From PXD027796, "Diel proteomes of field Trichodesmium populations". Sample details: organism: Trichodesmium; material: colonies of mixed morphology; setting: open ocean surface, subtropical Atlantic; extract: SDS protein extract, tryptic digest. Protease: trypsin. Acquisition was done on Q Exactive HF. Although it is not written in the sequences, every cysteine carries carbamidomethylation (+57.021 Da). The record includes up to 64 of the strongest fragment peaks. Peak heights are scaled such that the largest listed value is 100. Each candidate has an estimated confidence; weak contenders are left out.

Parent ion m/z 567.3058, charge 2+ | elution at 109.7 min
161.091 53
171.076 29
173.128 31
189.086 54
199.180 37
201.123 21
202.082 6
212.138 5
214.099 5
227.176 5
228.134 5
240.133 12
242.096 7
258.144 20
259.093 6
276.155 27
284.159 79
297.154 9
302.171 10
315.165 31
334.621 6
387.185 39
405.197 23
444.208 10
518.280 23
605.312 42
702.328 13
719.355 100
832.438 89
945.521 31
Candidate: TSLINSLEEK
Certainty: 99%
Mods: none; Intensity explained: 96%; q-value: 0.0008; Residues the ladder does not order: T1-S2, E9-K10
Peaks accounted for:
161.091  a2
171.076  b2-18
173.128  SL-28 internal
189.086  b2
199.180  LI-28 internal
201.123  SL internal
202.082  NS internal
227.176  LI internal
228.134  IN internal
258.144  y2-18
259.093  EE internal
276.155  y2
284.159  b3-18
297.154  INS-18 internal
302.171  b3
315.165  INS internal
387.185  y3-18
405.197  y3
444.208  NSLE internal
518.280  y4
605.312  y5
702.328  y6-17
719.355  y6
832.438  y7
945.521  y8